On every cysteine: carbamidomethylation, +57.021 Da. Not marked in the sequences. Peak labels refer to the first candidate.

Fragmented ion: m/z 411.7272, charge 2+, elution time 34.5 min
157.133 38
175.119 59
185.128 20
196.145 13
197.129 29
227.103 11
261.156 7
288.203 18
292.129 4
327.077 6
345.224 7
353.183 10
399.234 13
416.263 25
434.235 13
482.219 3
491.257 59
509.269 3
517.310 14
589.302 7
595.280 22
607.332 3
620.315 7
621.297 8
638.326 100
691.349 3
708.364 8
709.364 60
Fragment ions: y1 175.119, y4 434.235, y5 491.257, y6 638.326, y7 709.364, b2 185.128, y6-H2O 620.315, y6-NH3 621.297, y7-H2O 691.349, a2 157.133, int FGS 292.129
Peptide call: IAFGSTAR
Confidence: 99%
Close rivals: nothing close
Modifications: none | Molecular formula: C36H59N11O11 | Theoretical neutral mass: 821.4396 Da | Mass error: +0.4 ppm | Matched intensity: 65% | Bond coverage: 5 of 7 | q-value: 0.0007 | Protein: A disintegrin and metalloproteinase with thrombospondin motifs 13 (adamts13, A0A1S3NJZ7) | Position in protein: 438-445 | Species: Salmo salar

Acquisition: Species: Salmo salar. Proteins were cut into peptides with trypsin. Tandem mass spectra were obtained on Q Exactive.